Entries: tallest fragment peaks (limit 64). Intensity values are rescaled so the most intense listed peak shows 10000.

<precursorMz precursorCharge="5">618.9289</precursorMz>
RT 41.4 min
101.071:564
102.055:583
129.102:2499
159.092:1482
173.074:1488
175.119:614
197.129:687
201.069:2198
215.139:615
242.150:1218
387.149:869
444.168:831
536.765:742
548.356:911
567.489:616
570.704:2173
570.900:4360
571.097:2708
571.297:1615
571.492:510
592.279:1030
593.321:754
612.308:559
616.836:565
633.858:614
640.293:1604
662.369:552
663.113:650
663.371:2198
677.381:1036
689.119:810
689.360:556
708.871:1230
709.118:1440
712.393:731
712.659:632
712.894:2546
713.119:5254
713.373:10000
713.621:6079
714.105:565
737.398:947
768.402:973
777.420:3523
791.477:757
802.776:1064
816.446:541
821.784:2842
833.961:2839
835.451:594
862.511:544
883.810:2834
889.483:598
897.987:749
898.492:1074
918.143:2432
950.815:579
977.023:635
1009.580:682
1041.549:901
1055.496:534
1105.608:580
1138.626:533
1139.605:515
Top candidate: AGIPCWGPVKESAQLEASKEFAKDFLLR (99%)
Modifications: none; Molecular formula: C141H220N36O40S; Mass error: +2.4 ppm; Bond coverage: 20 of 27; Source protein: Phosphoribosylamine--glycine ligase (purD, B2UN65); Position in protein: 85-112; Species: Akkermansia muciniphila; Order not shown by the fragments: A1-I3, P8-V9, S12-A13, K23-D24, F25-L27
Fragment assignments: 777.420 = y13^2+, 821.784 = y22^3+, 833.961 = y14^2+, 883.810 = y23^3+, 712.894 = y12^2+, 918.143 = y24^3+, 640.293 = int. PCWGPV, 159.092 = immonium W, 242.150 = b3, 898.492 = y15^2+ M+1, 802.776 = y21^3+, 677.381 = y11^2+, 737.398 = y19^3+, 548.356 = y4, 1041.549 = y18^2+, 387.149 = int. PCW, 444.168 = int. PCWG, 791.477 = y6, 897.987 = y15^2+, 1009.580 = y8, 977.023 = y17^2+, 633.858 = y10^2+, 175.119 = y1, 889.483 = y15-NH3^2+, 102.055 = immonium E, 1105.608 = y19^2+, 101.071 = a2, 862.511 = y7, 1138.626 = y9

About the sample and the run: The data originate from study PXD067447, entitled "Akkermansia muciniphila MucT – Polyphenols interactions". Taxon: Akkermansia muciniphila ATCC BAA-835. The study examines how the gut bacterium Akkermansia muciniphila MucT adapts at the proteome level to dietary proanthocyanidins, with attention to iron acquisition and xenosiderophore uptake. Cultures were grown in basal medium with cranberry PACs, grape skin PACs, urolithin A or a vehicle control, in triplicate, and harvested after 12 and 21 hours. Recorded for this sample: strain: MucT (ATCC BAA-835); material: cells; medium: basal medium; treatment: vehicle control; time: 21 h. enzyme=trypsin. Instrument and fragmentation method: Orbitrap Exploris 480, HCD.